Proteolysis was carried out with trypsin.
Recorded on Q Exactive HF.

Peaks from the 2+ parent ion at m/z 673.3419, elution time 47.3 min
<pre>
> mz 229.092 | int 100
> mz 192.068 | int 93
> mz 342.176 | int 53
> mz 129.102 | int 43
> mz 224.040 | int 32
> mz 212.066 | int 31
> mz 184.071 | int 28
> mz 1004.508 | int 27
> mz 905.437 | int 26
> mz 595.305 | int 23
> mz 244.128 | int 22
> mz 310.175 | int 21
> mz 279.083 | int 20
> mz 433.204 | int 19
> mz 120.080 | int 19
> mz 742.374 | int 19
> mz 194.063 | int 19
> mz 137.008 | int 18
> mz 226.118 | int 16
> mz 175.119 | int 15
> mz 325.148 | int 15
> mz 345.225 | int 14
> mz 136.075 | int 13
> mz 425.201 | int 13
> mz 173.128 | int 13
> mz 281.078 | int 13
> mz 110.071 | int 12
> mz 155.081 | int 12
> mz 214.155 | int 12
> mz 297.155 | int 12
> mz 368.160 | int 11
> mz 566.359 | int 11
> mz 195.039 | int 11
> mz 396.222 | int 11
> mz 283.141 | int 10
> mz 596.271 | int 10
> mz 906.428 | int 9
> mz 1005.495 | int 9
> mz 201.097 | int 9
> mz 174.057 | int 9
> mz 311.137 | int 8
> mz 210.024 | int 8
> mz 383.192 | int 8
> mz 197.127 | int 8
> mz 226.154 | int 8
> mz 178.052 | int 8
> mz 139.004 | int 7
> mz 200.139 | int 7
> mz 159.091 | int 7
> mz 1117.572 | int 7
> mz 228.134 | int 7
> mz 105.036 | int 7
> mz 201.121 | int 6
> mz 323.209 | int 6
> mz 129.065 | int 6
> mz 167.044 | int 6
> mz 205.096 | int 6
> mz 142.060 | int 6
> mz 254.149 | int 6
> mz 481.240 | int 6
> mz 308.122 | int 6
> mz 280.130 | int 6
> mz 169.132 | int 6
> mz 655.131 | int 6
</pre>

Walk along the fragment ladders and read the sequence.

At charge 2+, a precursor m/z of 673.3419 gives a neutral mass of 1344.669 Da.

The y-ion series, read from the C-terminus, with a start of 19.018 (water plus a proton):
y2 310.175: +291.157 = a gap that may be K + Y (this step gives no order)
y3 425.201: +115.026 = D
y5 595.305: +170.104 = a gap that may be A + V, or G + L/I (this step gives no order)
y6 742.374: +147.069 = F
y7 905.437: +163.063 = Y
y8 1004.508: +99.071 = V
MH+ exceeds the last y ion by 341.17, corresponding to a gap of unknown composition

b ladder (N-terminus first), start = proton (1.007):
b2 229.092: +228.085 = a gap that may be M + P, or N + N (this step gives no order)
b3 342.176: +113.084 = L/I

Result: {228.085}LVYF{170.104}D{291.157}, incomplete where a mass is shown. Each L may be isoleucine.

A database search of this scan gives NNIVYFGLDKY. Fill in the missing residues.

228.085 = NN (calculated 228.086)
170.104 = GL (calculated 170.106)
291.157 = KY (calculated 291.158)
Whole peptide: calculated 1344.671 Da, measured 1344.669.

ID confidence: confident
Annotation: y(2) at 310.175, y(3) at 425.201, y(5) at 595.305, y(6) at 742.374, y(7) at 905.437, y(8) at 1004.508, b(2) at 229.092, b(3) at 342.176, b(2)-NH3 at 212.066, b(3)-NH3 at 325.148, a(2) at 201.097, internal YFG at 368.160, internal FGLD at 433.204, internal YFGL at 481.240, immonium F at 120.080, immonium Y at 136.075